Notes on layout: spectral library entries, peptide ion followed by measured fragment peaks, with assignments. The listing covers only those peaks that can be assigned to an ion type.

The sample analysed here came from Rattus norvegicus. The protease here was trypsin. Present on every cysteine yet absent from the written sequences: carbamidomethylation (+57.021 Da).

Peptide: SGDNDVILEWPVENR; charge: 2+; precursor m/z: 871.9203
145.060	203	b2
159.091	217	imm(W)
175.118	406	y1
197.128	218	int. PV
230.076	337	int. DN
260.087	245	b3
289.161	475	y2
357.102	204	b4-NH3
471.145	264	b5-H2O
472.130	326	b5-NH3
489.155	393	b5
597.298	220	y5-NH3
614.323	875	y5
800.401	947	y6
929.445	550	y7
1042.529	900	y8
1155.612	999	y9
ID confidence: 99%